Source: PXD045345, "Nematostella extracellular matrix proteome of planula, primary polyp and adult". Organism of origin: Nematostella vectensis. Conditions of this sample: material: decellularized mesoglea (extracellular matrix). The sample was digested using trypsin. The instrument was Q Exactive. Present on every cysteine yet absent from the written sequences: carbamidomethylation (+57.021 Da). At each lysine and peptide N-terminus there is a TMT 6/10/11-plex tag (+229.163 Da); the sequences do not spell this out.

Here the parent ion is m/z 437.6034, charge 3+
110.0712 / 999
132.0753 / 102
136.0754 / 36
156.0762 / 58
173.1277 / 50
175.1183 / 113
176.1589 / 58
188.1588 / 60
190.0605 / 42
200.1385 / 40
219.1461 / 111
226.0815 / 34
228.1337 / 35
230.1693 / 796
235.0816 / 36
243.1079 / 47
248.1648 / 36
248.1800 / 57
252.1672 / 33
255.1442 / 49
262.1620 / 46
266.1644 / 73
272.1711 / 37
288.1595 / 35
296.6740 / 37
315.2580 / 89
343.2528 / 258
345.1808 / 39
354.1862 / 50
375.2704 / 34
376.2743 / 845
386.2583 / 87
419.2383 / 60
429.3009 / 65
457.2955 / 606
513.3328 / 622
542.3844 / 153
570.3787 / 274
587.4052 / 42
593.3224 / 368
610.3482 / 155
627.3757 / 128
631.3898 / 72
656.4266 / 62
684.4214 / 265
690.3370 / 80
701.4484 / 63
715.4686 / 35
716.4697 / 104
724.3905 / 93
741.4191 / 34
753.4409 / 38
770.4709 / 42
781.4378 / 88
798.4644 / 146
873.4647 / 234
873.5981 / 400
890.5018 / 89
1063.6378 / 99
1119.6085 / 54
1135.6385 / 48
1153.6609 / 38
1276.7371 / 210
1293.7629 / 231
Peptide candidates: {"LNLNNHK": "high"}
Modified residues: only the fixed ones | Molecular formula: C52[13C]8H101N15[15N]2O15 | Precursor mass error: +0.9 ppm | Intensity explained: 62% | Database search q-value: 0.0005 | Protein match: Tropomodulin (NEMVEDRAFT_v1g102755, A7S397) | Protein positions: 196-202 | Order not fixed by the main ion series: none
Assigned peaks: 110.0712: Imm-H, 376.2743: y1, 230.1693: intact tag, 513.3328: y2, 457.2955: b2, 570.3787: b3, 684.4214: b4, 343.2528: b1, 610.3482: y3-NH3, 542.3844: a3, 798.4644: b5, 627.3757: y3, 724.3905: y4-NH3, 315.2580: a1, 781.4378: b5-NH3, 429.3009: a2, 656.4266: a4, 419.2383: y5-NH3++, 770.4709: a5, 200.1385: int. NL-CO, 228.1337: int. NL, 741.4191: y4